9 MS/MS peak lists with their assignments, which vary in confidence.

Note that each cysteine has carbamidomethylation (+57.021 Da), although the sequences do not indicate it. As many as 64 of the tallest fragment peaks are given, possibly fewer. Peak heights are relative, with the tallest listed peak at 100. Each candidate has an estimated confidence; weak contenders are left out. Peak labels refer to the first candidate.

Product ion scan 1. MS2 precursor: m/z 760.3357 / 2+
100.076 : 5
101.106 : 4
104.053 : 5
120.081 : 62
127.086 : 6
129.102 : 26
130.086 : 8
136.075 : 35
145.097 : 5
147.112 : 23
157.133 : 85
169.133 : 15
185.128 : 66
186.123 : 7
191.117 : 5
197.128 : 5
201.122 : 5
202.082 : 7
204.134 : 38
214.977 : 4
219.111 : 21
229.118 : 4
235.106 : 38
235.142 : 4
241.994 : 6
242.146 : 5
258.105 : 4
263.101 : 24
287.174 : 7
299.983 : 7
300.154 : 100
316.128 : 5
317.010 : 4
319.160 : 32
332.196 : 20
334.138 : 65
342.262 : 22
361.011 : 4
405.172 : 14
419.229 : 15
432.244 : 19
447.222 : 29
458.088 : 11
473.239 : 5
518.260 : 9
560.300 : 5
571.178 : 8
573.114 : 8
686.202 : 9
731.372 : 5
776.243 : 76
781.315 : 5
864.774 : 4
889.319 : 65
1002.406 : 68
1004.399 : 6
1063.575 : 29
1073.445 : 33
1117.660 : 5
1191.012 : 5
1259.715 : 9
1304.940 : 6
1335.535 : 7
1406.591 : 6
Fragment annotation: 101.106 -> imm(K), 129.102 -> y1-H2O+, 130.086 -> y1-NH3+, 147.112 -> y1+, 186.123 -> y2-H2O+, 204.134 -> y2+, 319.160 -> y3+, 447.222 -> y4+, 1073.445 -> b10+
Shortlist:
1. GDETDRGVDQQDGK (fairly high)
Molecular formula: C58H94N20O28
Calculated mass: 1518.6546 Da
Cleavages seen: 4 of 13
Organism: Homo sapiens
Order taken from the database: G1-Q10

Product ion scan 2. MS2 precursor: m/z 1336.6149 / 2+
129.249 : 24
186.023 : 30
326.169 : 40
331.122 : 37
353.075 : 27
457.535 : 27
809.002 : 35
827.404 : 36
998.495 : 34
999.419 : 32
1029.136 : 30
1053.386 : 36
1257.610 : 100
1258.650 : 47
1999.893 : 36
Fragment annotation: 326.169 -> int(EPV), 331.122 -> b3+, 999.419 -> b9+, 1257.610 -> y11+
Shortlist:
1. DTNVDEPVEWETPDLSQAEIEQK (low)

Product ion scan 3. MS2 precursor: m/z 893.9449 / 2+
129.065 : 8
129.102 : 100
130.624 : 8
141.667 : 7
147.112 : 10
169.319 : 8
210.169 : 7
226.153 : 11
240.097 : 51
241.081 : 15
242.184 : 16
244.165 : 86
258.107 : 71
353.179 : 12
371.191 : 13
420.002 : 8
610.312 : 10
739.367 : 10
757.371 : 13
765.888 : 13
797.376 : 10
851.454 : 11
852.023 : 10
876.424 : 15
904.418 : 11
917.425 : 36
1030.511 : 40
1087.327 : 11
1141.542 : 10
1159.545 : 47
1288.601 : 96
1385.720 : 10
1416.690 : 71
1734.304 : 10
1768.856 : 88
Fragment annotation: 129.102 -> y1-H2O+, 147.112 -> y1+, 226.153 -> y2-H2O+, 240.097 -> b2-H2O+, 241.081 -> b2-NH3+, 242.184 -> int(LK), 244.165 -> y2+, 258.107 -> b2+, 353.179 -> b3-H2O+, 371.191 -> b3+, 610.312 -> b5-H2O+, 757.371 -> b6+, 917.425 -> y8+, 1030.511 -> y9+, 1141.542 -> y10-H2O+, 1159.545 -> y10+, 1288.601 -> y11+, 1416.690 -> y12+
Shortlist:
1. EQLKEELNENQSTPK (high)
Molecular formula: C74H123N21O30
Calculated mass: 1785.8745 Da
Cleavages seen: 8 of 14
Organism: Homo sapiens
Order taken from the database: E1-Q2, N8-T13

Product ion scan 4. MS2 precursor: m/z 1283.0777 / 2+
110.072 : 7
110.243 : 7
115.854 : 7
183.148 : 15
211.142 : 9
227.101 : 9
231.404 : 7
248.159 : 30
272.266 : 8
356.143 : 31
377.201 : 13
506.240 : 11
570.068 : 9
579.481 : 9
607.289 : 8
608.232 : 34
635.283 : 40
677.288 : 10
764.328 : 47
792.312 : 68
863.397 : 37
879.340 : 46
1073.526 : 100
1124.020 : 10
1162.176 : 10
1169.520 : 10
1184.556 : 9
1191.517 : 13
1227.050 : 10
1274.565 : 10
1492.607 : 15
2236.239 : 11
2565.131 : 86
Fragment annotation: 110.072 -> imm(H), 183.148 -> int(PI-CO), 211.142 -> int(PI), 227.101 -> int(PE), 248.159 -> y2+, 356.143 -> int(PEE), 377.201 -> y3+, 506.240 -> y4+, 608.232 -> int(PEEHD), 635.283 -> y5+, 677.288 -> b6+, 764.328 -> y6+, 792.312 -> b7+, 863.397 -> y7+, 879.340 -> b8+, 1073.526 -> y9+, 1184.556 -> y10-NH3+, 1274.565 -> p-NH3++, 1492.607 -> b14+, 2565.131 -> p+
Shortlist:
1. [Acetyl]-AAPEEHDSPTEASQPIVEEEETK (fairly high)
Molecular formula: C107H165N27O46
Calculated mass: 2564.1402 Da
Cleavages seen: 10 of 22
Organism: Homo sapiens
Order taken from the database: A1-H6, P9-Q14, P15-I16, T22-K23

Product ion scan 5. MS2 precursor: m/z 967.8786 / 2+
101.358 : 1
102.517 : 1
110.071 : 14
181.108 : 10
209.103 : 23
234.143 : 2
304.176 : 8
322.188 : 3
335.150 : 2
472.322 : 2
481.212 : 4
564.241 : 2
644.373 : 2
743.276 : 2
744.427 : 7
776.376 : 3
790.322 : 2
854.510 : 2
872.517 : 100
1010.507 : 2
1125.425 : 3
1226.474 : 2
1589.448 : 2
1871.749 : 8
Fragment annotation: 110.071 -> imm(H), 181.108 -> a2+, 209.103 -> b2+, 234.143 -> y2+, 304.176 -> b3-H2O+, 322.188 -> b3+, 481.212 -> y4+, 564.241 -> y5-CH4SO+, 743.276 -> y6+, 1125.425 -> y10-CH4SO+, 1226.474 -> y11-CH4SO+
Shortlist:
1. HALCYTASCQDM[Oxidation]SCSK (fairly high)
Molecular formula: C75H119N23O29S4
Calculated mass: 1933.7427 Da
Cleavages seen: 5 of 15
Organism: Homo sapiens
Order taken from the database: H1-A2, C4-Q10, D11-M12, S13-C14, S15-K16

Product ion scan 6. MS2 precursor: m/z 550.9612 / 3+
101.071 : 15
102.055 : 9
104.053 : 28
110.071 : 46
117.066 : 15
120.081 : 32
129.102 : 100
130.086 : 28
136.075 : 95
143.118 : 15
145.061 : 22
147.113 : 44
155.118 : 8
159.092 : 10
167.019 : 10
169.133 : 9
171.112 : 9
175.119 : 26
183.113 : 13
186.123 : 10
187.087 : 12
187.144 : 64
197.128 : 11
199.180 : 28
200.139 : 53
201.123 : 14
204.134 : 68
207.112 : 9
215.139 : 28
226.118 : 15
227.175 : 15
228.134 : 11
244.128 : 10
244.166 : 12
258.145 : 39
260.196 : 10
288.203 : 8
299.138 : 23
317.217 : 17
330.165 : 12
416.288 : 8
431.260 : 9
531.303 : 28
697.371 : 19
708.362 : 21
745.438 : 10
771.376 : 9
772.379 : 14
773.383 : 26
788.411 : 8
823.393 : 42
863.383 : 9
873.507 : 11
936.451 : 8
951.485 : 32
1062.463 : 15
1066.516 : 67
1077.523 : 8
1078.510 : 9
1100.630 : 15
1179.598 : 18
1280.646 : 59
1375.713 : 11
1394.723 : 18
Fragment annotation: 117.066 -> a2+, 129.102 -> y1-H2O+, 130.086 -> y1-NH3+, 136.075 -> imm(Y), 143.118 -> int(GI-CO), 145.061 -> b2+, 147.113 -> y1+, 171.112 -> int(GI), 186.123 -> y2-H2O+, 187.144 -> int(LT-CO), 197.128 -> int(LT-H2O), 199.180 -> int(IL-CO), 200.139 -> int(NI-CO), 204.134 -> y2+, 215.139 -> int(LT), 227.175 -> int(IL), 228.134 -> int(NI), 244.128 -> int(DK), 258.145 -> b3+, 317.217 -> y3+, 330.165 -> int(TLD), 431.260 -> y4+, 697.371 -> y12++, 708.362 -> y6+, 823.393 -> y7+, 951.485 -> y8+, 1066.516 -> y9+, 1179.598 -> y10+, 1280.646 -> y11+, 1375.713 -> y12-H2O+
Shortlist:
1. SGILTLDKDYNNIGK (high)
Molecular formula: C72H119N19O25
Calculated mass: 1649.8625 Da
Cleavages seen: 12 of 14
Organism: Homo sapiens
Order taken from the database: S1-G2, Y10-N11

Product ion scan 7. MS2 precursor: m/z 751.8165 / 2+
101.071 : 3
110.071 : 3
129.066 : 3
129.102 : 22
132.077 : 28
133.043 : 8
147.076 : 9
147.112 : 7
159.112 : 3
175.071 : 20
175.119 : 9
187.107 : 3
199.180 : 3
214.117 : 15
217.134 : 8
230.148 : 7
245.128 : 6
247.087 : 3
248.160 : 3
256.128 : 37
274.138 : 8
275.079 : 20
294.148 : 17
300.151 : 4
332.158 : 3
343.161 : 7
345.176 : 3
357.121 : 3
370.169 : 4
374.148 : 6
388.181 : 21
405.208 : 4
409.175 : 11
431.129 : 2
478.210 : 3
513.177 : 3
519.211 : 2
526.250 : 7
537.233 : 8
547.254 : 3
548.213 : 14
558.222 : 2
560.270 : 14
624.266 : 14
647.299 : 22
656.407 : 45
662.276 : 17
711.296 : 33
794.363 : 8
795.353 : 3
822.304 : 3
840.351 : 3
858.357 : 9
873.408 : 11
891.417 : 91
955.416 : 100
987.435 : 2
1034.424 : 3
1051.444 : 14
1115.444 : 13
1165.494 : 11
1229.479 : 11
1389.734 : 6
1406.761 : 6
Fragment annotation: 101.071 -> imm(Q), 129.102 -> y1-H2O+, 133.043 -> imm(C(cam)), 147.076 -> a2+, 147.112 -> y1+, 159.112 -> int(SV-CO), 175.071 -> b2+, 187.107 -> int(SV), 214.117 -> int(VN), 217.134 -> int(PF-CO), 230.148 -> y2-CH4SO+, 245.128 -> int(PF), 247.087 -> int(NC-CO), 256.128 -> b3-H2O+, 274.138 -> b3+, 275.079 -> int(NC), 294.148 -> y2+, 332.158 -> int(PFS), 345.176 -> y3-CH4SO+, 370.169 -> b4-H2O+, 374.148 -> int(VNC), 388.181 -> b4+, 409.175 -> y3+, 478.210 -> y8++, 537.233 -> y4+, 548.213 -> b5+, 558.222 -> y9++, 560.270 -> y5-CH4SO+, 624.266 -> y5+, 647.299 -> y6-CH4SO+, 662.276 -> int(PFSSQD), 711.296 -> y6+, 794.363 -> y7-CH4SO+, 840.351 -> y7-H2O+, 858.357 -> y7+, 891.417 -> y8-CH4SO+, 955.416 -> y8+, 1051.444 -> y9-CH4SO+, 1115.444 -> y9+, 1165.494 -> y10-CH4SO+, 1229.479 -> y10+
Shortlist:
1. SSVNCPFSSQDM[Oxidation]K (high)
Molecular formula: C60H95N17O24S2
Calculated mass: 1501.6177 Da
Cleavages seen: 11 of 12
Organism: Homo sapiens
Order taken from the database: none

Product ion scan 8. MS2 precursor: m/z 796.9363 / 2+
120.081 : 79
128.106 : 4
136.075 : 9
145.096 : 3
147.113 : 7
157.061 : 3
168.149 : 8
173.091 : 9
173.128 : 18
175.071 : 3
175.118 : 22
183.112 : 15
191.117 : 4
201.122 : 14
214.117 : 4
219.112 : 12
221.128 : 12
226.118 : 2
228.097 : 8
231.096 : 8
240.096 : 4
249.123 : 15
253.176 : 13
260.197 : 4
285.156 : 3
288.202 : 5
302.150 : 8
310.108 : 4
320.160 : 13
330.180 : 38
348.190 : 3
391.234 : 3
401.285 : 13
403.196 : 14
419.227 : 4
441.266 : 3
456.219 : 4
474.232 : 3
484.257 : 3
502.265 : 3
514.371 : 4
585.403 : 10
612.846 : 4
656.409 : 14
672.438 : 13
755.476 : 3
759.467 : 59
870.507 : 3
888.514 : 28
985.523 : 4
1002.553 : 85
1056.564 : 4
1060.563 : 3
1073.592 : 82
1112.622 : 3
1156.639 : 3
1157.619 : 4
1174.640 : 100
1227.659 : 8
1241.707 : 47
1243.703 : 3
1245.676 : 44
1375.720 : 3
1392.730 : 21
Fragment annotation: 120.081 -> imm(F), 145.096 -> int(AT-CO), 157.061 -> int(SS-H2O), 173.091 -> int(AT), 173.128 -> a2+, 175.071 -> int(SS), 175.118 -> y1+, 183.112 -> b2-H2O+, 191.117 -> int(FA-CO), 201.122 -> b2+, 219.112 -> int(FA), 221.128 -> int(TF-CO), 249.123 -> int(TF), 288.202 -> y2+, 302.150 -> int(TFA-H2O), 320.160 -> int(TFA), 330.180 -> b3-H2O+, 348.190 -> b3+, 391.234 -> a4+, 401.285 -> y3+, 419.227 -> b4+, 502.265 -> b5-H2O+, 514.371 -> y4+, 585.403 -> y5+, 672.438 -> y6+, 759.467 -> y7+, 870.507 -> y8-H2O+, 888.514 -> y8+, 985.523 -> y9-NH3+, 1002.553 -> y9+, 1056.564 -> y10-NH3+, 1073.592 -> y10+, 1157.619 -> y11-NH3+, 1174.640 -> y11+, 1227.659 -> y12-H2O+, 1245.676 -> y12+, 1375.720 -> y13-NH3+
Shortlist:
1. VTFATANESSALLIR (high)
Molecular formula: C70H117N19O23
Calculated mass: 1591.8570 Da
Cleavages seen: 13 of 14
Organism: Homo sapiens
Order taken from the database: V1-T2

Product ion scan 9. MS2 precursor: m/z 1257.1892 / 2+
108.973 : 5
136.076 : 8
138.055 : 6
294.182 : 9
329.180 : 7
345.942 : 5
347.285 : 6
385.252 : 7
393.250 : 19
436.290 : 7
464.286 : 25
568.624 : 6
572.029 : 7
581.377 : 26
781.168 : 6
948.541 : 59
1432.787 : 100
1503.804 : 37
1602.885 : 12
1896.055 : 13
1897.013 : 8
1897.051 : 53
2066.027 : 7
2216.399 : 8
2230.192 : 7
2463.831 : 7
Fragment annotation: 294.182 -> int(PPV), 329.180 -> b3+, 385.252 -> y3+, 464.286 -> int(PPVVA), 581.377 -> y5+, 948.541 -> y19++, 1432.787 -> y14+, 1503.804 -> y15+, 1602.885 -> y16+, 1896.055 -> y19+
Shortlist:
1. SLQTTSPPVVAPGNENGLAVPVPLR (fairly high)
Molecular formula: C111H185N31O35
Calculated mass: 2512.3649 Da
Cleavages seen: 7 of 24
Organism: Homo sapiens
Order taken from the database: S1-Q3, T4-S6, P7-V9, P12-V20, P21-V22, P23-R25

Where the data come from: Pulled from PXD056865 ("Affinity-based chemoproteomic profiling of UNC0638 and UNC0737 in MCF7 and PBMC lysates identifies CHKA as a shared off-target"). Species: Homo sapiens. Affinity-based chemoproteomics was used to find protein targets of the G9a/GLP inhibitor UNC0638 and its inactive control UNC0737. A biotinylated UNC0638 analogue on streptavidin beads enriched binders from MCF7 or PBMC lysates pre-incubated with DMSO, UNC0638 or UNC0737 as competitors. Protein cleavage by trypsin. MS/MS acquired on Q Exactive. These are deconvoluted peaks, so an ion of higher charge, the precursor included, can appear at its 1+ m/z.